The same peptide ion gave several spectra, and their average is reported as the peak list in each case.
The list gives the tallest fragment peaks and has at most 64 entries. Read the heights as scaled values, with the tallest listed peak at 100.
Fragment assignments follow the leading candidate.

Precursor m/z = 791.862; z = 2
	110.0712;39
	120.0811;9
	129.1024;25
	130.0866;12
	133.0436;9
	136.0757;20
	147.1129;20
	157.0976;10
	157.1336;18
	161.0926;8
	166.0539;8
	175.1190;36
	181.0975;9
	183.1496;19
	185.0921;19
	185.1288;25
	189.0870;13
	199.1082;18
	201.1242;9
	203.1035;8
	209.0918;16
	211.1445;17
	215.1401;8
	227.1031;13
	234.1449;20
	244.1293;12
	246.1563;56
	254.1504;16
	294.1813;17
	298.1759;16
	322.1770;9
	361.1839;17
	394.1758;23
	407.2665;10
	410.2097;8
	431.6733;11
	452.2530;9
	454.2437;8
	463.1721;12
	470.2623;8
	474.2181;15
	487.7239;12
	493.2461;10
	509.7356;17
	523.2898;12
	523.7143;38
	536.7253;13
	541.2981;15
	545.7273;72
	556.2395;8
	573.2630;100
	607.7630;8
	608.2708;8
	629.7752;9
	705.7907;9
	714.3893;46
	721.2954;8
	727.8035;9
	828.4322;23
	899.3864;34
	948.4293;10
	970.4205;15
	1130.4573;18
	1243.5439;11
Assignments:
y1 +R: 175.12
y2 +A: 246.16
y3 +D: 361.18
y5 +PD: 573.26
y8 +PND: 899.39
y9 +A: 970.42
y10 +C(cam): 1130.46
y11 +L: 1243.54
b2 +EP: 227.10
y5-NH3: 556.24
b2-H2O: 209.09
b3-H2O: 322.18
a2: 199.11
immonium C(cam): 133.04
Candidate sequences: {"EPILC(cam)APNDPDDAR": "75%", "EPIIC(cam)APNDPDDAR": "20%"}

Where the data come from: The sample was taken from Escherichia coli. The technique used to fragment the peptides was HCD.